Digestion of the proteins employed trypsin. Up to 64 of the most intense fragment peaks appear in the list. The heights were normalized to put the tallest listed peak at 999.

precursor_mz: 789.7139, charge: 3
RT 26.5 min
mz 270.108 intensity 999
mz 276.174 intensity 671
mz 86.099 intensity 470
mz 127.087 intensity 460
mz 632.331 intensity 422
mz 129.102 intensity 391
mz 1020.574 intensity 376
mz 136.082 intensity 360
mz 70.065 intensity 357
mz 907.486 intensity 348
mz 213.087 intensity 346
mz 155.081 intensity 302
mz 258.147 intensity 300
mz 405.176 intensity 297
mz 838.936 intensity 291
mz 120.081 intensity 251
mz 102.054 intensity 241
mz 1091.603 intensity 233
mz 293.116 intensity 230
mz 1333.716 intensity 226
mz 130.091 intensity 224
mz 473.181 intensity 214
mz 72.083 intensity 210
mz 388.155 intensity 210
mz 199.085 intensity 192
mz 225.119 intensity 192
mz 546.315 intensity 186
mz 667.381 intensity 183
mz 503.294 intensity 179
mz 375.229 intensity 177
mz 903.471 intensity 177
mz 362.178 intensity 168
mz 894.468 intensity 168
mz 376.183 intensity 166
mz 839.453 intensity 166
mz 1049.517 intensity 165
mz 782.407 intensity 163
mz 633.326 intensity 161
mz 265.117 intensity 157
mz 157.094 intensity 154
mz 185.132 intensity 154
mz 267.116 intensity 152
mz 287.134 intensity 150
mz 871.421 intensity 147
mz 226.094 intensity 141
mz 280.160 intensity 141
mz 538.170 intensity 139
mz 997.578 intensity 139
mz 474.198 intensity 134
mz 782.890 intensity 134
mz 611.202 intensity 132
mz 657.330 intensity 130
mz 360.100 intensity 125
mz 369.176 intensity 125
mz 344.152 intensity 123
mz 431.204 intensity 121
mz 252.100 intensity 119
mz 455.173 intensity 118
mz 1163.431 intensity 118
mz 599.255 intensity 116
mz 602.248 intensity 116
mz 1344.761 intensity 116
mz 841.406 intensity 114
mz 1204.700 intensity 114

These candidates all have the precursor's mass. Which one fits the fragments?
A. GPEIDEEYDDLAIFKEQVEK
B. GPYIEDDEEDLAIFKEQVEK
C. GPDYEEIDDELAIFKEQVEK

C, GPDYEEIDDELAIFKEQVEK.

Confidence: confident
Peak annotations: 70.065 -> imm P, 72.083 -> imm V, 102.054 -> imm E, 120.081 -> imm F, 127.087 -> a2+, 129.102 -> y1-H2O+, 130.091 -> y1-NH3+, 155.081 -> b2+, 185.132 -> internal LA, 213.087 -> internal PD, 252.100 -> b3-H2O+, 258.147 -> y2-H2O+, 265.117 -> internal YE-CO, 270.108 -> b3+, 276.174 -> internal FK, 293.116 -> internal YE, 344.152 -> internal IDD, 360.100 -> internal DDE, 375.229 -> y3+, 503.294 -> y4+, 546.315 -> y9++, 632.331 -> y5+, 633.326 -> y5+ iso1, 667.381 -> y11++, 782.407 -> y13++, 838.936 -> y14++, 894.468 -> y15-H2O++, 903.471 -> y15++, 907.486 -> y7+, 1020.574 -> y8+, 1049.517 -> y17++, 1091.603 -> y9+, 1163.431 -> b10+, 1204.700 -> y10+, 1333.716 -> y11+